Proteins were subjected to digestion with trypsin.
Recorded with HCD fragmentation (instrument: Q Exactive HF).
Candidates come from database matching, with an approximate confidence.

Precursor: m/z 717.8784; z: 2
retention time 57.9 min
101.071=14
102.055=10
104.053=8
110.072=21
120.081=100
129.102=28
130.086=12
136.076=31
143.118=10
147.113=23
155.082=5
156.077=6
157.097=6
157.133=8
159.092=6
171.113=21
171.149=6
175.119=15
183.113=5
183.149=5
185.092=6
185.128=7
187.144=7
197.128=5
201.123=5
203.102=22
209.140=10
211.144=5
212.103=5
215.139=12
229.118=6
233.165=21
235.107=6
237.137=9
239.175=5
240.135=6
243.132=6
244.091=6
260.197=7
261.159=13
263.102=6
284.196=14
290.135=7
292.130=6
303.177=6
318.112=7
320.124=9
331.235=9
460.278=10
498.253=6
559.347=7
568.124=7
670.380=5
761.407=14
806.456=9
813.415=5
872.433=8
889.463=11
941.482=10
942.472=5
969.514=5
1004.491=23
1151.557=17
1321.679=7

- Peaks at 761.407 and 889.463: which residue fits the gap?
  Observed difference: 128.056. Matching residue: glutamine (Q). Residue mass: 128.059.

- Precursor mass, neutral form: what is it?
  Take the m/z, subtract 1.00728, multiply what remains by 2, and you get 1433.742 Da.

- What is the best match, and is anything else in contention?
    IGLFDQSDVEALK	0.99

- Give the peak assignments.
  101.071 Imm-Q | 102.055 Imm-E | 120.081 Imm-F | 129.102 y1-H2O | 130.086 y1-NH3 | 143.118 a2 | 147.113 y1 | 157.133 int AL-CO | 171.113 b2 | 185.128 int AL | 201.123 int VE-CO | 229.118 int VE | 233.165 int LF-CO | 235.107 int FD-CO | 244.091 int DQ | 260.197 y2 | 261.159 int LF | 263.102 int FD | 284.196 b3 | 331.235 y3 | 460.278 y4 | 559.347 y5 | 761.407 y7 | 872.433 y8-NH3 | 889.463 y8 | 1004.491 y9 | 1151.557 y10 | 1321.679 y12